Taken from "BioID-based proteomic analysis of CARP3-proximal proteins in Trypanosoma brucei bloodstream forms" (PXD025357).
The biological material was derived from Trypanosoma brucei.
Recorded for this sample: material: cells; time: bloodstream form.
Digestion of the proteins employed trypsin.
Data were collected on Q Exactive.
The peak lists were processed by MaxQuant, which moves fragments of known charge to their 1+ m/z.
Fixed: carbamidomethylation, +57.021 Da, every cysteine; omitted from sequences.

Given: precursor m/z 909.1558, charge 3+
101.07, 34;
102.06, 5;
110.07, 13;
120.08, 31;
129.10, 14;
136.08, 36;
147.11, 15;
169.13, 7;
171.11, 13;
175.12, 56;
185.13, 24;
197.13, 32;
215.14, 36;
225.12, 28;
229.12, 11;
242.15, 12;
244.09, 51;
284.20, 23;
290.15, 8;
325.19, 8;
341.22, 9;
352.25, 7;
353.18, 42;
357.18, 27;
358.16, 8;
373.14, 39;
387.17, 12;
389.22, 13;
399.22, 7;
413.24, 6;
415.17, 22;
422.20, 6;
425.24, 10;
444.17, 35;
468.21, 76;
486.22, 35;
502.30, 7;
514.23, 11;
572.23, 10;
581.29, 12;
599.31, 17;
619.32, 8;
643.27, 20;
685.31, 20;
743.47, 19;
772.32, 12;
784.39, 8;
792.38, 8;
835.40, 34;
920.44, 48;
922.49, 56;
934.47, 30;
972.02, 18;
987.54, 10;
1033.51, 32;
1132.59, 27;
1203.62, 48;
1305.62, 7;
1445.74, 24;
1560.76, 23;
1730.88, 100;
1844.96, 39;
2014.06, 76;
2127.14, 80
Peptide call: ELQDIIAVLGIDELSEEDKLIVDR
Assignment confidence: 0.99
Next best: none found
Mods: none
Formula: C119H201N29O43
Monoisotopic mass: 2724.4433 Da
Backbone bonds with an ion: 15 of 23
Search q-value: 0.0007
Precursor neutral mass: 2724.446 Da
Order not fixed by the main ion series: E1-D4, G10-I11, E13-L14, S15-E16, E17-D18, K19-L20
Interpreted peaks: Imm-Q 101.07 | a1 102.06 | AV internal 171.11 | y1 175.12 | IA internal 185.13 | a2 215.14 | b2-H2O 225.12 | DI internal 229.12 | LQ internal 242.15 | QD internal 244.09 | IAV internal 284.20 | y2 290.15 | AVLG internal 341.22 | b3-H2O 353.18 | LQD internal 357.18 | IDE internal 358.16 | y3 389.22 | DIIA internal 413.24 | b4-H2O 468.21 | b4 486.22 | y4 502.30 | b5-H2O 581.29 | b5 599.31 | y6 743.47 | y16 2+ 922.49 | y17 2+ 972.02 | y8 987.54 | y10 1203.62 | y12 1445.74 | y13 1560.76 | y15 1730.88 | y18 2014.06 | y19 2127.14